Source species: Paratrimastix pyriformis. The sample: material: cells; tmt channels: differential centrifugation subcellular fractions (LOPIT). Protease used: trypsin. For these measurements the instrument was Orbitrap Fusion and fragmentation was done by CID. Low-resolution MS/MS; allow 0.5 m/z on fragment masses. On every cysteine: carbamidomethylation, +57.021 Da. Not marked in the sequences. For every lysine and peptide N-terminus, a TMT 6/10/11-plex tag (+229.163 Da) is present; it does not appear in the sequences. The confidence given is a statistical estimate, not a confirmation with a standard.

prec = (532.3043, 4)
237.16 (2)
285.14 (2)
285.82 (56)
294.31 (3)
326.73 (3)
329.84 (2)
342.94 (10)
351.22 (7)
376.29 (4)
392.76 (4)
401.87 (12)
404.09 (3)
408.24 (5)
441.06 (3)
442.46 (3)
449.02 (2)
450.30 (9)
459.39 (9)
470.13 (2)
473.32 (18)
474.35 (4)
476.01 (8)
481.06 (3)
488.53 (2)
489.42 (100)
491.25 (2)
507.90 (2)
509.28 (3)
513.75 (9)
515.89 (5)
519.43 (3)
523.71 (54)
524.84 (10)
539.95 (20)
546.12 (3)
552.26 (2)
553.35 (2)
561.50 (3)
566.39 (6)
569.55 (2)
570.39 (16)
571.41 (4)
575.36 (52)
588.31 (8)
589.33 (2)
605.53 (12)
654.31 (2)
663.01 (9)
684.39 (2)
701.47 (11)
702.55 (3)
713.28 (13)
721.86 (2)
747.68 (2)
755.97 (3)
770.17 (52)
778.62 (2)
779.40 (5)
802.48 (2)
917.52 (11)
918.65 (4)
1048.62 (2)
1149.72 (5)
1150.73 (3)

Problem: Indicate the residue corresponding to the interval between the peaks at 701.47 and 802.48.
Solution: Subtraction gives 101.01, which matches the residue mass of threonine (T) (101.05).

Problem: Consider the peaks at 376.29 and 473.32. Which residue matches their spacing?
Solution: A difference of 97.03 is observed; it matches proline (P), residue mass 97.05.

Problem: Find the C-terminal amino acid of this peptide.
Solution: It is lysine (K).

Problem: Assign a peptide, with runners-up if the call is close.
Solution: TGSLLTDMTPPVNPPK (near certain, 99%)

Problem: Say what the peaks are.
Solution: 237.16 (y2^2); 285.82 (y3^2); 342.94 (y4^2); 376.29 (y1); 401.87 (b6^2); 459.39 (b7^2); 473.32 (y2); 474.35 (y2 13C); 489.42 (y7^2); 515.89 (b8-H2O^2); 539.95 (y8^2); 566.39 (b9-H2O^2); 570.39 (y3); 571.41 (y3 13C); 575.36 (b9^2); 588.31 (b4); 589.33 (b4 13C); 605.53 (y9^2); 663.01 (y10^2); 684.39 (y4); 701.47 (b5); 702.55 (b5 13C); 713.28 (y11^2 or b12-H2O^2); 721.86 (b12^2); 770.17 (y12^2); 802.48 (b6); 917.52 (b7); 918.65 (b7 13C); 1048.62 (b8); 1149.72 (b9); 1150.73 (b9 13C)

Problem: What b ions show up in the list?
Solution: b4, b5, b6, b7, b8, b9 and b12.